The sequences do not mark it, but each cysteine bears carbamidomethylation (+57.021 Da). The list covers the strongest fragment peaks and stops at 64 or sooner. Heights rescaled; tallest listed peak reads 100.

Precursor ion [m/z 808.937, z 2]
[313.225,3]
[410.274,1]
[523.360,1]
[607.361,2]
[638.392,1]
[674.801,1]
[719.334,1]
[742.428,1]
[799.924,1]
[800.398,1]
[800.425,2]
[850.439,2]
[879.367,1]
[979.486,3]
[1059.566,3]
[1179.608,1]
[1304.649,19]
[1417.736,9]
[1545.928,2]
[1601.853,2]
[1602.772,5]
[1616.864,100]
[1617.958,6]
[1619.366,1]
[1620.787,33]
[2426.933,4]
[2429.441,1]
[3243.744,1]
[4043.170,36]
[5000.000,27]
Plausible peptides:
- KALPLDENEGIYVR	high
- KAIPLDENEGIYVR	very low
Modified residues: none
Formula: C72H117N19O23
Theoretical neutral mass: 1615.8570 Da
Explained intensity: 53%
Cleavages seen: 7 of 13
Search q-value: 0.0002
Measured neutral mass: 1615.859 Da
Order taken from the database: K1-A2, N8-E9, G10-R14
Fragment assignments for the first candidate: y(5) 607.361; y(7) +NE 850.439; y(8) +E 979.486; y(11) +PLD 1304.649; y(12) +L 1417.736; b(3) +KAL 313.225; b(4) +P 410.274; b(5) +L 523.360; b(6) +D 638.392; p-H2O^2 799.924; p-NH3^2 800.425; p 1616.864

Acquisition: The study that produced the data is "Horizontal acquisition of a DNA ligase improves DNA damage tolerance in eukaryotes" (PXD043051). The sample was sourced from Adineta vaga. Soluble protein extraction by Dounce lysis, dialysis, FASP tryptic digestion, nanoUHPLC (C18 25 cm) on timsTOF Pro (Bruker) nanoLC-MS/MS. Digestion was done with trypsin. The experiment used timsTOF Pro as its mass spectrometer.